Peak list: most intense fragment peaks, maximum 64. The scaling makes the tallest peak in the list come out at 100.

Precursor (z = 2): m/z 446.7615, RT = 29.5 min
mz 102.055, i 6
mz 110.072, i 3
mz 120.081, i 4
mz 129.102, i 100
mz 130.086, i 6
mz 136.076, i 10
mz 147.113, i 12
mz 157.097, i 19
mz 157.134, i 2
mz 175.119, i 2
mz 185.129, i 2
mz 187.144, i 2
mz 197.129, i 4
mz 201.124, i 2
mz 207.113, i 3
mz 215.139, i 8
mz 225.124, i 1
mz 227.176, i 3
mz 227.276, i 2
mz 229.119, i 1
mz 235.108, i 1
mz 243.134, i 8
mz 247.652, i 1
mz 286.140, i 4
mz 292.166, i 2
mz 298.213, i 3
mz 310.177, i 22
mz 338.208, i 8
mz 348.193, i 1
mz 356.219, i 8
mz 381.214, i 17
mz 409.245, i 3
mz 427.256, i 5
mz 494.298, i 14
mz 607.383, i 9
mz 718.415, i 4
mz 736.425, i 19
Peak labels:
  147.11 y1
  310.18 y2
  381.21 y3
  494.30 y4
  247.65 y4++
  607.38 y5
  736.43 y6
  157.10 b2
  286.14 b3
  130.09 y1-NH3
  292.17 y2-H2O
  718.42 y6-H2O
  409.25 y7-H2O++
  129.10 a2
  157.13 internal LA-CO
  185.13 internal LA
  201.12 internal VE-CO
  207.11 internal AY-CO
  215.14 internal EI-CO
  225.12 internal EI-H2O
  227.18 internal IL
  229.12 internal VE
  235.11 internal AY
  243.13 internal EI
  298.21 internal ILA
  338.21 internal EIL-H2O
  348.19 internal LAY
  356.22 internal EIL
  427.26 internal EILA
  102.06 imm E
  136.08 imm Y
Peptide: GVEILAYK
Match probability: 0.99
Explained intensity: 95% | Cleavages seen: 6 of 7 | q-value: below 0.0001 | Precursor neutral mass: 891.508 Da

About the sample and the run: Protease: trypsin. Fragmentation = HCD.